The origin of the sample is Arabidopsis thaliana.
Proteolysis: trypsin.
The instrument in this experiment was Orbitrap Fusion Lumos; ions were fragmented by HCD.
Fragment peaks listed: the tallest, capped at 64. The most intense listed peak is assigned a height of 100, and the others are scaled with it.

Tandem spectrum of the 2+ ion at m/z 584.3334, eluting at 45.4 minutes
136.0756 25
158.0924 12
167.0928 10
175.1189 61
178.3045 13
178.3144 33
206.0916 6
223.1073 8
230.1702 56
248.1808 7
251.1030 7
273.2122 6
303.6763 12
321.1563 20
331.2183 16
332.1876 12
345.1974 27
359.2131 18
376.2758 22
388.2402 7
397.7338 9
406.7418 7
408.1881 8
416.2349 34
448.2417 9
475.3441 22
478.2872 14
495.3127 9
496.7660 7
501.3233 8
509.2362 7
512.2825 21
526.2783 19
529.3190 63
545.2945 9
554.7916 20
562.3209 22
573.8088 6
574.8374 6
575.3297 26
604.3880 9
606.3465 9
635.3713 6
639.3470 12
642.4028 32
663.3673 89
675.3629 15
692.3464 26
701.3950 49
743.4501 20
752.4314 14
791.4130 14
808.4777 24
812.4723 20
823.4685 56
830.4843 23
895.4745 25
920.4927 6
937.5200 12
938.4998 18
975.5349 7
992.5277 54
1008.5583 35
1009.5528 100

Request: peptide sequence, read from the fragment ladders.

With m/z 584.3334 and charge 2+, the precursor has a neutral mass of 1166.652 Da.

The y ladder begins at 19.018 (water plus a proton) and is read from the C-terminus:
y1 175.1189: +156.1011 = R
y 639.3470: +464.2281 = a gap that this step does not resolve
y 752.4314: +113.0844 = L/I
y 823.4685: +71.0371 = A
MH+ minus the last y ion: 344.19 = D with the terminal +229.16

b series, reading in from the N-terminus, initial value a proton (1.007):
b1 345.1974: +344.1901 = D with the terminal +229.16
b2 416.2349: +71.0375 = A
b3 529.3190: +113.0841 = L/I
b4 642.4028: +113.0838 = L/I
b5 743.4501: +101.0473 = T
b6 830.4843: +87.0342 = S
Delta mass, final b ion to full peptide (MH+ minus water): 319.16 = maybe R + Y; order not shown

Given the precursor mass, the b ion at 830.4843 and the y ion at 175.1189 break bonds that are 163.06 apart: Y

The spectrum is assigned to (tmt)-DAIITSYR, calculated mass 1166.650 Da. The masses do not tell L from I, so that choice is not read from the ladders.

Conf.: near certain, 99%
Matched peaks: imm Y = 136.0756; y1-NH3 = 158.0924; y1 = 175.1189; cleaved tag = 230.1702; y2-NH3 = 321.1563; b1 = 345.1974; a2 = 388.2402; y3-NH3 = 408.1881; b2 = 416.2349; a3 = 501.3233; y4-NH3 = 509.2362; b3 = 529.3190; precursor-H2O²⁺ = 575.3297; y5 = 639.3470; b4 = 642.4028; b5 = 743.4501; y6 = 752.4314; b6-H2O = 812.4723; y7 = 823.4685; b6 = 830.4843; b7-H2O = 975.5349